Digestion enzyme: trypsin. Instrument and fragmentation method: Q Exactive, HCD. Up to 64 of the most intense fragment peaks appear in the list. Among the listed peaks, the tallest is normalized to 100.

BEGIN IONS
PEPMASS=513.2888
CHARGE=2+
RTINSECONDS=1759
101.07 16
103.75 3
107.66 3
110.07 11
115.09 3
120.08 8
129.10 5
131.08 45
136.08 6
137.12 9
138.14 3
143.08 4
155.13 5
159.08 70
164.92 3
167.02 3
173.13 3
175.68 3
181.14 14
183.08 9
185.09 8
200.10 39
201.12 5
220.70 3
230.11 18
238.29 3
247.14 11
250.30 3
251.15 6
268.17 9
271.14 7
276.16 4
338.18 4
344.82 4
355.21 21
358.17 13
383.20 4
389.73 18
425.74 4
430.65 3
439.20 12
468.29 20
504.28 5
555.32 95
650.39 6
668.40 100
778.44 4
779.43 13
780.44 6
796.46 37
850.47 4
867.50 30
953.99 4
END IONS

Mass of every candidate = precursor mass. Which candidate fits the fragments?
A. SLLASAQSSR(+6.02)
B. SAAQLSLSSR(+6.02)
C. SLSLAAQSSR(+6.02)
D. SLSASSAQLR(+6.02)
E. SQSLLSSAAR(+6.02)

Option B. Matching the b and y ions to the spectrum gives 4 for A, 11 for B, 4 for C, 2 for D and 1 for E.

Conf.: high, 99%
Ions assigned:
* 181.14 = y1
* 268.17 = y2
* 355.21 = y3
* 468.29 = y4
* 555.32 = y5
* 668.40 = y6
* 796.46 = y7
* 867.50 = y8
* 159.08 = b2
* 230.11 = b3
* 358.17 = b4
* 251.15 = y2-NH3
* 338.18 = y3-NH3
* 650.39 = y6-H2O
* 389.73 = y7-H2O++
* 850.47 = y8-NH3
* 425.74 = y8-NH3++
* 131.08 = a2
* 504.28 = precursor-H2O++
* 115.09 = AA-CO internal
* 143.08 = AA internal
* 173.13 = LS-CO internal
* 200.10 = AQ internal
* 201.12 = LS internal
* 271.14 = AAQ internal
* 101.07 = imm(Q)